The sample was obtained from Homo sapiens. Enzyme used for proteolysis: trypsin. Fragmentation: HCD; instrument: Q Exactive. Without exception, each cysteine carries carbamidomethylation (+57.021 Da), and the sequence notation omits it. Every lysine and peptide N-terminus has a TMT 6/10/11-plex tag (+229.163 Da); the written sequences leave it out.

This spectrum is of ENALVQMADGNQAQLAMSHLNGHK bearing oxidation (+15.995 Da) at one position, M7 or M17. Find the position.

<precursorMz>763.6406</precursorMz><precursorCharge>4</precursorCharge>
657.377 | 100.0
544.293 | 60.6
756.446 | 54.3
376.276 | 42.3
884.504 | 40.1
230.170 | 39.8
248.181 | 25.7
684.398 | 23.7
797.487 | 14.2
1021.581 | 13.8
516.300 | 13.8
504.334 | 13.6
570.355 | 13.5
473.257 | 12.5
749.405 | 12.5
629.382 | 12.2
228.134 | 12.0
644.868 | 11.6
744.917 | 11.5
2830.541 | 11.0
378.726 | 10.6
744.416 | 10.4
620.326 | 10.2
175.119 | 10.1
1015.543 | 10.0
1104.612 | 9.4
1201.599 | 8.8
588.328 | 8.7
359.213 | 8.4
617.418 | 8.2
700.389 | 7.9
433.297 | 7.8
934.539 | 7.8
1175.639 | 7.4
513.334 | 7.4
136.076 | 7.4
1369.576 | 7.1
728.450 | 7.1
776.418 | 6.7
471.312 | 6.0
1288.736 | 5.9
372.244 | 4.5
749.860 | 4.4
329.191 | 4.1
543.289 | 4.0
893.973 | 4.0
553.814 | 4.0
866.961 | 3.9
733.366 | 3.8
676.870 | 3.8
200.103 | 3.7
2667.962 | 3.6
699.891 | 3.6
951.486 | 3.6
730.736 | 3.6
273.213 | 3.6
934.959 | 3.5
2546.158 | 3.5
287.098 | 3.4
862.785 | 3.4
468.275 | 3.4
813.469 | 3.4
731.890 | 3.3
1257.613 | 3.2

y9 2+ at 620.326, b7 at 1015.543 and b9 at 1201.599 can be explained by M17 but not by M7. The location is M17: ENALVQMADGNQAQLAM[+15.9949]SHLNGHK.

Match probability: 0.99
Annotation: 376.276 (y1), 513.334 (y2), 570.355 (y3), 684.398 (y4), 797.487 (y5), 934.539 (y6), 1021.581 (y7), 620.326 (y9 2+), 676.870 (y10 2+), 776.418 (y12 2+), 359.213 (b1), 473.257 (b2), 544.293 (b3), 657.377 (b4), 756.446 (b5), 884.504 (b6), 1015.543 (b7), 1201.599 (b9), 1104.612 (y8-CH4SO), 588.328 (y9-CH4SO 2+), 1288.736 (y10-CH4SO), 644.868 (y10-CH4SO 2+), 731.890 (y11-H2O 2+), 744.416 (y12-CH4SO 2+), 516.300 (a3), 629.382 (a4), 728.450 (a5), 200.103 (int. QA), 228.134 (int. VQ), 287.098 (int. DGN), 230.170 (tag ion), 744.917 (y12-CH4SO 2+ iso1)